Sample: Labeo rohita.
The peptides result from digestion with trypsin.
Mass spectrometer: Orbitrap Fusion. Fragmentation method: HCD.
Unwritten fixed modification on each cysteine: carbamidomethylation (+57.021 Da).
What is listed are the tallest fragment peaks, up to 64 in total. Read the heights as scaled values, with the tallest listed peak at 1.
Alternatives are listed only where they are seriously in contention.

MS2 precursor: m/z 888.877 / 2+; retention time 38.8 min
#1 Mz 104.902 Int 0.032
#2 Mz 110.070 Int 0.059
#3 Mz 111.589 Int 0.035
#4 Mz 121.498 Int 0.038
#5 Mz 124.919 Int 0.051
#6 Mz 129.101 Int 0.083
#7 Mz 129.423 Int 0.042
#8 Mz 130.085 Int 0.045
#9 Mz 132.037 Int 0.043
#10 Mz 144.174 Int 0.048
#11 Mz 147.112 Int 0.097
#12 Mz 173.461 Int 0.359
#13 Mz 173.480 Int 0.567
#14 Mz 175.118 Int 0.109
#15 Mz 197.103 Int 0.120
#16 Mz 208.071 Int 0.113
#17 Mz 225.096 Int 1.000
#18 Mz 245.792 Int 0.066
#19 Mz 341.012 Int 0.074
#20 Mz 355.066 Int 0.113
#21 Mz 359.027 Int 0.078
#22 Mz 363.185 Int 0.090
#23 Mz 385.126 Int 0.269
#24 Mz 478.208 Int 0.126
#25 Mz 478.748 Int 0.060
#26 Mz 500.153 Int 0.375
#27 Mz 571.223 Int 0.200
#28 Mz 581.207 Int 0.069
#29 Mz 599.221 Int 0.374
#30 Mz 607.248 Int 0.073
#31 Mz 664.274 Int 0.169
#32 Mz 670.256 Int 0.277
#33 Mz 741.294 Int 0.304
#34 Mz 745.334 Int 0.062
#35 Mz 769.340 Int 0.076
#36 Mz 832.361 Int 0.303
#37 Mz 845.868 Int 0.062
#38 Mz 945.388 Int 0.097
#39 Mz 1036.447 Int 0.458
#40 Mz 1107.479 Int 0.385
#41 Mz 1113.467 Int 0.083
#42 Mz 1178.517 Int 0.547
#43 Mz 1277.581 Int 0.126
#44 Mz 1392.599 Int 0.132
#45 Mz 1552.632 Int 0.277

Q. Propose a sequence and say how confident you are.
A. SHCDVAAFGPAGEDSEK - very high

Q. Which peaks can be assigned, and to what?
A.
- 147.112: y1
- 363.185: y3
- 478.208: y4
- 607.248: y5
- 664.274: y6
- 832.361: y8
- 1036.447: y10
- 1107.479: y11
- 1178.517: y12
- 1277.581: y13
- 1392.599: y14
- 1552.632: y15
- 225.096: b2
- 385.126: b3
- 500.153: b4
- 599.221: b5
- 670.256: b6
- 741.294: b7
- 945.388: b9
- 1113.467: b11
- 129.101: y1-H2O
- 130.085: y1-NH3
- 581.207: b5-H2O
- 197.103: a2
- 571.223: a5
- 110.070: immonium H

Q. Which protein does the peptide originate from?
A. protein O-GlcNAcase (ROHU_036697, A0A498MT67), residues 1402 to 1418; the same sequence is also encoded elsewhere (other genes: 1).

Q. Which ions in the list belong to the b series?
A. b2, b3, b4, b5, b6, b7, b9 and b11.